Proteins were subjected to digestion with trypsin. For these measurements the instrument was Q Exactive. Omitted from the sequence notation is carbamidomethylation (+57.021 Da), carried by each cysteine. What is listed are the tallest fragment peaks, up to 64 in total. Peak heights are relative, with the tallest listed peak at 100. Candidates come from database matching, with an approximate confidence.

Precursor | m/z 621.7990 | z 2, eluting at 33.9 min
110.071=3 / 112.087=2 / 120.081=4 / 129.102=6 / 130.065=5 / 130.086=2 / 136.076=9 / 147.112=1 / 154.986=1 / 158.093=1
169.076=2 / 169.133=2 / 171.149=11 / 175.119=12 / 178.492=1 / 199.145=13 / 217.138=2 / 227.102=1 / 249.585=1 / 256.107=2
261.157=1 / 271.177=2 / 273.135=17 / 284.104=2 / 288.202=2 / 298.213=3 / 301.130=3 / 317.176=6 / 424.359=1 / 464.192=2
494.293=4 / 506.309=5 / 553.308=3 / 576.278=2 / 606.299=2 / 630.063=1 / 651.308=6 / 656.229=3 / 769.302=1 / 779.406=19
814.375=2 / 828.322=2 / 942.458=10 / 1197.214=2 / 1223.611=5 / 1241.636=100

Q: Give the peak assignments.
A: 147.112 = y1 +K, 553.308 = y4 +SYR, 779.406 = y6 +PE, 942.458 = y7 +Y, 301.130 = b2 +NW, 464.192 = b3 +Y, 129.102 = y1-H2O, 130.086 = y1-NH3, 284.104 = b2-NH3, 273.135 = a2, 112.087 = immonium R-NH3, 136.076 = immonium Y

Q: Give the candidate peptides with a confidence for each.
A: NWYPESYRK - almost certain